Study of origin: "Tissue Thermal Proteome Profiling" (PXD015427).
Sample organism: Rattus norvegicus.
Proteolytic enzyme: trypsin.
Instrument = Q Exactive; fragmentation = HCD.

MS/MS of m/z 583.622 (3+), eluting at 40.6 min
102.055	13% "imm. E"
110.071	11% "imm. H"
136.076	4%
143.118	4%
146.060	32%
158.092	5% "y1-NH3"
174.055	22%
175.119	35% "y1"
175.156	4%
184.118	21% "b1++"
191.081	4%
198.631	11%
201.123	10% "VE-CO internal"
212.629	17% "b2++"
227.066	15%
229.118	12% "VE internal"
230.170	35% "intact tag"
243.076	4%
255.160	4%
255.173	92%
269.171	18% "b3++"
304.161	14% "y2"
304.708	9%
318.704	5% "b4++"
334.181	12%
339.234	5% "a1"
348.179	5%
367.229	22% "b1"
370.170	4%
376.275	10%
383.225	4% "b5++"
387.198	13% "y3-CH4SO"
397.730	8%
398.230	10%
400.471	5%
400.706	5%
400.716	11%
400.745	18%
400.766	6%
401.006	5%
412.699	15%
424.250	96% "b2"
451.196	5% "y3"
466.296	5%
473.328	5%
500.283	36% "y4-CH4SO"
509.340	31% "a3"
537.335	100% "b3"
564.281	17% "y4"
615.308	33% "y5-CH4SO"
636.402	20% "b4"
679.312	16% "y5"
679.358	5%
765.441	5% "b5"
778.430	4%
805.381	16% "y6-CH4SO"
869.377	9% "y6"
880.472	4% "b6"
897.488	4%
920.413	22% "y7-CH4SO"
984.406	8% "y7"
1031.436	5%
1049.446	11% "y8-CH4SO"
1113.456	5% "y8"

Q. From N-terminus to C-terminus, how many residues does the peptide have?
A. Its length is 12 residues.

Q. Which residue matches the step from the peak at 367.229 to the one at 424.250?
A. The two peaks differ by 57.021; this matches glycine (G), residue mass 57.021.

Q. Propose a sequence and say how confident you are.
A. [TMT6plex]-HGIVEDW[Trp->Kynurenin]DLM[Oxidation]ER - 0.90

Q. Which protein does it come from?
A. Actin-related protein 3 (Actr3, Q4V7C7), residues 80 to 91; the same sequence is also encoded elsewhere (other genes: 1).

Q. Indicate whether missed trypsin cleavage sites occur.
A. None were missed.

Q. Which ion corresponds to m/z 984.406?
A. m/z 984.406 = y7; the last 7 residues (DWDLMER), charge 1+.

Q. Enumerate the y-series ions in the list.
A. y1, y2, y3, y4, y5, y6, y7 and y8.